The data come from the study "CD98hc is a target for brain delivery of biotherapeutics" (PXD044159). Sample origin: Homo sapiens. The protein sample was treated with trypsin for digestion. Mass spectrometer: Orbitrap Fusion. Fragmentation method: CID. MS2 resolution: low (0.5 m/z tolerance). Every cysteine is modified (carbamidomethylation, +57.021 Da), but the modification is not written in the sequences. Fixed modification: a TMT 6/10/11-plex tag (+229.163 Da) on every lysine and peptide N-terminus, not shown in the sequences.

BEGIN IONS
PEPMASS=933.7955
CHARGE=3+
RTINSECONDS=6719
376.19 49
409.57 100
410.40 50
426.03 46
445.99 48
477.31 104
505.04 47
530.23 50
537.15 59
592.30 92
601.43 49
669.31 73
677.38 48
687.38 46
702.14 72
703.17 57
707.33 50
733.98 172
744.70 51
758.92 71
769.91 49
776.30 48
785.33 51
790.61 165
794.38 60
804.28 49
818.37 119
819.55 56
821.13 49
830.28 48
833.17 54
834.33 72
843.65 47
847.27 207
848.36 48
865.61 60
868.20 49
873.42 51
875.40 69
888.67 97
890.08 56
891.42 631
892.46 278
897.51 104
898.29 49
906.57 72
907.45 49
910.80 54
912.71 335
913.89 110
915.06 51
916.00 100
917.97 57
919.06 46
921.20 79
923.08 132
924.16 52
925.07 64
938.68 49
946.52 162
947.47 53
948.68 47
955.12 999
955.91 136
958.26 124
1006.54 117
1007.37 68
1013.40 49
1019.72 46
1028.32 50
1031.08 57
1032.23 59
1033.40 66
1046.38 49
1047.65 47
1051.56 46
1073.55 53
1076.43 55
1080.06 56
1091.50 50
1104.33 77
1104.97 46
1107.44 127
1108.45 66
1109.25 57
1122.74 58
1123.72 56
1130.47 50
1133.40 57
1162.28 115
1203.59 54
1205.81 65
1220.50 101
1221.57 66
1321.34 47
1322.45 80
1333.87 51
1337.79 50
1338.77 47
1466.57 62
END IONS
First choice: RGLFDEEM[+15.9949]NEILTDPSDDTK (0.99)
Modified residues: oxidation on M8; Elemental formula: C113[13C]8H193N27[15N]2O44S; Calculated monoisotopic mass: 2798.3686 Da; Precursor mass error: -1.4 ppm; Intensity explained: 47%; Backbone bonds with an ion: 12 of 19; Protein match: Plectin (PLEC, Q15149); Location: 4206-4225; Taxon: Homo sapiens; Precursor neutral mass: 2798.365 Da; Residues the ladder does not order: R1-D5, M8-E10
Marked peaks:
| m/z | ion |
|---|---|
| 376.19 | y1 +K |
| 477.31 | y2 +T |
| 592.30 | y3 +D |
| 707.33 | y4 +D |
| 794.38 | y5 +S |
| 891.42 | y6 +P |
| 1006.54 | y7 +D |
| 1107.44 | y8 +T |
| 1220.50 | y9 +L |
| 818.37 | b5 |
| 409.57 | b5 2+ |
| 1076.43 | b7 +EE |
| 1466.57 | b10 +M[+15.9949]NE |
| 733.98 | b10 2+ |
| 790.61 | b11 2+ +I |
| 847.27 | b12 2+ +L |
| 897.51 | b13 2+ +T |
| 955.12 | b14 2+ +D |
| 1162.28 | b18 2+ |
| 776.30 | y5-H2O |
| 873.42 | y6-H2O |
| 888.67 | b13-H2O 2+ |
| 819.55 | b5 13C |
| 892.46 | y6 13C |
| 1007.37 | y7 13C |
| 1108.45 | y8 13C |
| 1221.57 | y9 13C |